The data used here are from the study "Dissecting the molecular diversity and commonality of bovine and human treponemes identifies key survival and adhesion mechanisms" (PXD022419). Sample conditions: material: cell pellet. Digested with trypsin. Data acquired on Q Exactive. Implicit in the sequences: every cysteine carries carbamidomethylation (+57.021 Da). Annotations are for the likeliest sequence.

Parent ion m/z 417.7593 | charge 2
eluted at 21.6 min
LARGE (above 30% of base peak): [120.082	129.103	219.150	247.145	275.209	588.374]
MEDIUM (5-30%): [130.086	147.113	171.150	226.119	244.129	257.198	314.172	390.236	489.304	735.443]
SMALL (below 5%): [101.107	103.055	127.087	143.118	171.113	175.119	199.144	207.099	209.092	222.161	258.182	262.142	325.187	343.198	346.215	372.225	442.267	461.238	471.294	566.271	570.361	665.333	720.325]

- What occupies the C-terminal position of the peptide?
  Lysine [K].

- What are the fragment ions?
  y1 147.113, y2 275.209, y3 390.236, y4 489.304, y5 588.374, y6 735.443, b2 247.145, b3 346.215, y1-H2O 129.103, y1-NH3 130.086, y2-H2O 257.198, y2-NH3 258.182, y3-H2O 372.225, y4-H2O 471.294, y5-H2O 570.361, a2 219.150, internal VV-CO 171.150, internal VV 199.144, internal DK 244.129, internal VVD 314.172, internal VDK 343.198, internal VVDK 442.267, internal FVVD 461.238, immonium K 101.107, immonium F 120.082

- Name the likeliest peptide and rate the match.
  1. VFVVDKK [99%]

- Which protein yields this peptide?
  Electron transfer flavoprotein subunit alpha (etfA, A0A0B7GWC8, Treponema phagedenis), residues 66 to 72.

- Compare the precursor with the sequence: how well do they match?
  Computed m/z 417.7578, giving +3.5 ppm error.

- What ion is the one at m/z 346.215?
  Assignment for m/z 346.215: b3, i.e. the first 3 residues (VFV), charge 1+.

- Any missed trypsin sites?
  The peptide has 1, after K6.